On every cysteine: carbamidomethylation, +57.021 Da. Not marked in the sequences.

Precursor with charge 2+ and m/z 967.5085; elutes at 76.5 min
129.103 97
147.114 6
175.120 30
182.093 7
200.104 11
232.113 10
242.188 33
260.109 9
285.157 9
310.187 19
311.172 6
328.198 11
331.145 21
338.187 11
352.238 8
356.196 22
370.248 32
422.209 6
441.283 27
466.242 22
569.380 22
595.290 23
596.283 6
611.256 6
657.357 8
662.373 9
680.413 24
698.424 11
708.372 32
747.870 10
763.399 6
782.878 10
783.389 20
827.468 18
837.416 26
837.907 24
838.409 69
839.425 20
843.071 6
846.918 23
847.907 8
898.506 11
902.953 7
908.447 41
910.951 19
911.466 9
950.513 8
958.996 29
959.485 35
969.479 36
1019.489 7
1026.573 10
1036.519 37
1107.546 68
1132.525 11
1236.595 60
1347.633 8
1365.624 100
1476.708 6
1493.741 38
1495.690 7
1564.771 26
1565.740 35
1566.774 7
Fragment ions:
ion	m/z
y(1)	175.120
y(2)	338.187
y(3)	466.242
y(4)	595.290
y(5)	708.372
y(6)	837.416
y(7)	908.447
y(8)	1036.519
y(9)	1107.546
y(10)	1236.595
y(11)	1365.624
y(12)	1493.741
y(13)	1564.771
y(13)^2+	782.878
y(14)^2+	846.918
y(15)^2+	910.951
b(2)	242.188
b(3)	370.248
b(4)	441.283
b(5)	569.380
b(6)	698.424
b(7)	827.468
b(8)	898.506
b(9)	1026.573
y(8)-NH3	1019.489
y(11)-H2O	1347.633
y(12)-NH3	1476.708
y(14)-H2O^2+	837.907
y(14)-NH3^2+	838.409
b(3)-H2O	352.238
b(6)-H2O	680.413
parent-NH3^2+	958.996
internal QA	200.104
internal KQA	328.198
Hits:
1. LKQAKEEAQAEIEQYR - near certain, 99%
PTMs: none; Protein match: V-type proton ATPase subunit G 1 (ATP6V1G1, O75348); Protein positions: 33-48; Neutral mass: 1933.002 Da

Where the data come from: Organism of origin: Homo sapiens. Conditions of this sample: material: cell line; strain: IOSE397. Digested with trypsin. Frag. method: HCD.